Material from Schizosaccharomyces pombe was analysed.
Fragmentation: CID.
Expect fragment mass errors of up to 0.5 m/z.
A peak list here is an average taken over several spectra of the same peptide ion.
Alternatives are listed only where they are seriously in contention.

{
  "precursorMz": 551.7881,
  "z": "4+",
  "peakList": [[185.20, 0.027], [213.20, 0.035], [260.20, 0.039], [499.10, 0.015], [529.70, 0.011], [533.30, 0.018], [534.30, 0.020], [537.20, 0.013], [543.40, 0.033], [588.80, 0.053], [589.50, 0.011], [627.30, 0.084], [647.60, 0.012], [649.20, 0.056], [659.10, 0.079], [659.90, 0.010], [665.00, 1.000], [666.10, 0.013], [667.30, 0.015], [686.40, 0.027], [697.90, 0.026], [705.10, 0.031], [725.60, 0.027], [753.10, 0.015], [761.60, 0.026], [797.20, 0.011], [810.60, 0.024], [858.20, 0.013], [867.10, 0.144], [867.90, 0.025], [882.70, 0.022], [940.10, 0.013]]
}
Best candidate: LVIDGNAIDVHNERDPADIK (secure, 99%)
Molecular formula: C94H154N28O33
Theoretical neutral mass: 2203.1233 Da
Share of listed intensity explained: 71%
Bonds covered: 8 of 19
Residues the ladder does not order: G5-A7, D9-D15, P16-D18, I19-K20
Assignments: 185.20 (a2) | 213.20 (b2) | 260.20 (y2) | 543.40 (y5) | 627.30 (y17^3) | 649.20 (b18^3) | 665.00 (y18^3) | 697.90 (y19^3) | 705.10 (y12^2) | 761.60 (y13^2) | 882.70 (y16^2)